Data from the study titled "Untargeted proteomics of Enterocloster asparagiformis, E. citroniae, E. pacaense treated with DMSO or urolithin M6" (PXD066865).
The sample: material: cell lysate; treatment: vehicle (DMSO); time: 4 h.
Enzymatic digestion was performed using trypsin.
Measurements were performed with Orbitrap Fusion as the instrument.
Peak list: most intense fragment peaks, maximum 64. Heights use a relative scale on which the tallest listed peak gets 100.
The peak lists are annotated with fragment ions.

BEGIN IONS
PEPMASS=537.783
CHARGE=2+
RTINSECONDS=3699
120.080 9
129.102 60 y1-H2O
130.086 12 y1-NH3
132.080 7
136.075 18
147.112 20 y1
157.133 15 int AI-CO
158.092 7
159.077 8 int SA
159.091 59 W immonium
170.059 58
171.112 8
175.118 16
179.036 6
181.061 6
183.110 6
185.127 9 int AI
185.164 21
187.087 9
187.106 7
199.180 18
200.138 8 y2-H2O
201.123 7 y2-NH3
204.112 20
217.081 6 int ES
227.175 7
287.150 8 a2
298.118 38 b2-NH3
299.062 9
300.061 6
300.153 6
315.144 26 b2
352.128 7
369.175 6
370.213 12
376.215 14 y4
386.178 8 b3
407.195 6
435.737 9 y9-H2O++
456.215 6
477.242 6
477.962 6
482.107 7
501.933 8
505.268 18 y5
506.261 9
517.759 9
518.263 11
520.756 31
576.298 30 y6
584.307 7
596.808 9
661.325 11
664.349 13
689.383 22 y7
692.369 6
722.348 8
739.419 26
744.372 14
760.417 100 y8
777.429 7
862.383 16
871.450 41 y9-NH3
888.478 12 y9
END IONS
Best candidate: WQAIAESAAK
Estimated probability: 99%
Mods: none
Theoretical neutral mass: 1073.5506 Da
Intensity explained: 52%
Bond coverage: 7 of 9